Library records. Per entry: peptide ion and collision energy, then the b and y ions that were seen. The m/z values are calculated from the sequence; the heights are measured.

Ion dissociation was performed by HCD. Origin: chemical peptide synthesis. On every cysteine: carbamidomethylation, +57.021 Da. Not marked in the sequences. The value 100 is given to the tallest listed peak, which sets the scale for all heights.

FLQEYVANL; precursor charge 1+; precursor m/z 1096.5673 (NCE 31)
246.1448 11 y2
261.1598 43 b2
317.1819 11 y3
389.2183 96 b3
518.2609 100 b4
681.3243 59 b5
780.3926 20 b6
851.4298 9 b7

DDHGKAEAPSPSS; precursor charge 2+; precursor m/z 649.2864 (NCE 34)
106.0499 2 y1
193.0819 6 y2
290.1347 100 y3
368.1201 8 b3
377.1667 8 y4
412.6803 3 b8²⁺
425.1415 4 b4
461.2067 5 b9²⁺
474.2195 26 y5
504.7227 14 b10²⁺
534.2595 12 y11²⁺
545.2566 7 y6
553.2365 13 b5
591.7729 8 y12²⁺
596.7651 16 b12²⁺
624.2736 4 b6
753.3162 13 b7
824.3533 34 b8
921.4061 4 b9
930.4527 7 y10
1008.4381 33 b10

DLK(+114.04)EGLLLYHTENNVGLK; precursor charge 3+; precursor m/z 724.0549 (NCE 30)
147.1128 18 y1
229.1183 11 b2
260.1969 7 y2
317.2183 25 y3
416.2867 6 y4
471.2562 62 b3
506.2645 30 y9²⁺
530.3297 4 y5
587.7962 18 y10²⁺
600.2988 9 b4
644.3383 22 y11²⁺
657.3203 2 b5
699.3748 4 b11²⁺
700.8802 25 y12²⁺
757.4223 8 y13²⁺
763.8961 2 b12²⁺
770.4043 4 b6
773.4152 15 y7
785.9330 87 y14²⁺
850.4543 100 y15²⁺
874.4629 48 y8
877.9390 1 b14²⁺
883.4883 6 b7
927.4733 2 b15²⁺
971.5233 37 y16²⁺
996.5724 3 b8
1011.5218 40 y9
1012.5260 18 b17²⁺
1174.5851 25 y10
1287.6692 9 y11
1400.7533 2 y12

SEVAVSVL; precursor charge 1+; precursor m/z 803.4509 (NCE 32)
217.0819 48 b2
231.1703 7 y2
316.1503 100 b3
318.2024 4 y3
387.1874 94 b4
486.2558 13 b5
573.2878 10 b6

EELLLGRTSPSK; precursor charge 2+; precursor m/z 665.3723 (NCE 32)
147.1128 51 y1
234.1448 13 y2
259.0925 100 b2
331.1976 34 y3
372.1765 71 b3
418.2296 6 y4
423.2456 7 y8²⁺
479.7876 19 y9²⁺
485.2606 20 b4
519.2773 8 y5
536.3297 44 y10²⁺
600.8510 16 y11²⁺
675.3784 4 y6
732.3999 88 y7
811.4672 5 b7
845.4839 99 y8
912.5149 4 b8
958.5680 62 y9
999.5469 30 b9
1071.6521 23 y10
1183.6317 13 b11

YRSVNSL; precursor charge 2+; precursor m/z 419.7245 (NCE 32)
132.1019 56 y1
219.1339 42 y2
310.6612 3 b5²⁺
320.1717 14 b2
354.1772 6 b6²⁺
407.2037 28 b3
506.2722 52 b4
620.3151 100 b5
707.3471 39 b6

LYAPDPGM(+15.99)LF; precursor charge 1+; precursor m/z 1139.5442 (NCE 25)
277.1547 2 b2
348.1918 2 b3
426.2057 2 y3
560.2715 2 b5
580.2800 100 y5
695.3069 3 y6
714.3457 3 b7
792.3597 93 y7
861.3811 11 b8
863.3968 35 y8
974.4652 13 b9
1026.4601 1 y9

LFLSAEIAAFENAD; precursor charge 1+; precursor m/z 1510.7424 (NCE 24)
661.3555 25 b6
737.3101 27 y7
774.4396 31 b7
845.4767 61 b8
850.3941 13 y8
916.5139 100 b9
1063.5823 70 b10
1192.6249 43 b11
1306.6677 28 b12
1377.7048 80 b13

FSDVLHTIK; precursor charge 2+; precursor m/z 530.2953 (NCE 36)
147.1128 57 y1
235.1077 49 b2
249.6554 2 y4²⁺
260.1969 18 y2
306.1974 10 y5²⁺
350.1347 65 b3
355.7316 8 y6²⁺
361.2445 61 y3
413.2451 12 y7²⁺
449.2031 9 b4
456.7611 21 y8²⁺
498.3035 100 y4
562.2871 4 b5
611.3875 82 y5
699.3461 6 b6
710.4559 47 y6
800.3937 8 b7
825.4828 75 y7
912.5149 97 y8

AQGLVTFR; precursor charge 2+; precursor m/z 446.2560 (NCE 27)
175.1190 3 y1
200.1030 26 b2
257.1244 11 b3
322.1874 3 y2
370.2085 2 b4
410.7374 2 y7²⁺
423.2350 15 y3
522.3035 22 y4
635.3875 8 y5
692.4090 100 y6

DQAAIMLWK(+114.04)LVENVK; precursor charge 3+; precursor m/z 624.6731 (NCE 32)
147.1128 20 y1
244.0928 100 b2
246.1812 11 y2
315.1299 34 b3
360.2242 24 y3
386.1670 20 b4
472.2822 13 y7²⁺
489.2667 45 y4
499.2511 12 b5
565.3218 34 y8²⁺
588.3351 65 y5
621.8639 14 y9²⁺
630.2916 5 b6
687.3841 26 y10²⁺
701.4192 84 y6
743.3756 4 b7
743.9261 13 y11²⁺
779.4447 7 y12²⁺
814.9633 11 y13²⁺
943.5571 65 y7
1129.6365 62 y8
1242.7205 34 y9
1373.7610 18 y10

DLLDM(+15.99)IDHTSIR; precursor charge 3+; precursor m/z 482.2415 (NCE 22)
229.1183 17 b2
342.2024 2 b3
421.2299 1 y7²⁺
494.7477 6 y8²⁺
552.2611 40 y9²⁺
608.8032 100 y10²⁺
613.3416 1 y5
728.3686 2 y6

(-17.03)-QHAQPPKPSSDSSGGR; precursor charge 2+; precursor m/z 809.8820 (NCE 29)
175.1190 1 y1
249.0982 18 b2
289.1619 1 y3
320.1353 30 b3
448.1939 92 b4
463.2259 23 y5
489.2360 1 y10²⁺
537.7623 3 y11²⁺
545.2466 6 b5
578.2529 2 y6
586.2888 90 y12²⁺
642.2994 6 b6
650.3180 4 y13²⁺
665.2849 1 y7
685.8366 7 y14²⁺
752.3170 2 y8
770.3944 6 b7
849.3697 50 y9
977.4647 3 y10
1074.5175 20 y11
1156.5382 9 b11
1171.5702 100 y12
1299.6288 2 y13

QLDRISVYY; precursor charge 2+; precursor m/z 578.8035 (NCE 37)
182.0812 100 y1
345.1445 53 y2
513.2780 21 b4
626.3621 11 b5
713.3940 79 b6
800.4301 11 y6
812.4625 84 b7
915.4570 32 y7
975.5258 16 b8
1028.5411 11 y8